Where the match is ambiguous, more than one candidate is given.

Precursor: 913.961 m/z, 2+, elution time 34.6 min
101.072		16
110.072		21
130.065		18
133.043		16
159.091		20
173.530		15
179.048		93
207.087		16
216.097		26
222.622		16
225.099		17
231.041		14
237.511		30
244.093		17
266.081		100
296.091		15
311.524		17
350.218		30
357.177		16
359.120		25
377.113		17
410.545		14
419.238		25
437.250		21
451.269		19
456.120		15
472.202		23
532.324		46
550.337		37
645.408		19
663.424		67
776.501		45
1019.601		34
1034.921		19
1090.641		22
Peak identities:
ion	m/z
y1 +C(+57.02)	179.048
y2 +S	266.081
b3 +LVH	350.218
b4 +S	437.250
b5 +I	550.337
b6 +L	663.424
b7 +L	776.501
b9 +WG	1019.601
b10 +A	1090.641
y3-NH3	377.113
b4-H2O	419.238
b5-H2O	532.324
b6-H2O	645.408
internal-HS-H2O	207.087
internal-QS	216.097
internal-HS	225.099
internal-DQ	244.093
internal-GALD	357.177
internal-DDQ	359.120
internal-HSIL	451.269
internal-LDDQ	472.202
imm. Q	101.072
imm. H	110.072
imm. C(cam)	133.043
imm. W	159.091
Candidate sequences:
- LVHSILLWGALDDQSC(+57.02) - 99%
Molecular formula: C81H127N21O25S
Calculated monoisotopic mass: 1825.9033 Da
Matched intensity: 82%
Bond coverage: 9 of 15
From protein: Selenoprotein N (SELENON, Q9NZV5)
Position in protein: 446-461
Taxon: Homo sapiens
Measured neutral mass: 1825.907 Da
Specificity: one end was not made by the enzyme

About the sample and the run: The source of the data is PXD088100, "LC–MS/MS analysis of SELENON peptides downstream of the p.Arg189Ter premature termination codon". The origin of the sample is Homo sapiens. Conditions of this sample: strain: HEK293; material: cultured cells; genotype: expressing wild-type SELENON (FLAG-tagged); treatment: sodium selenite; dose: 1 µM; extract: whole-cell lysate, gel-separated. The peptides result from digestion with trypsin. Peptides were fragmented with HCD and the spectra were recorded on Q Exactive.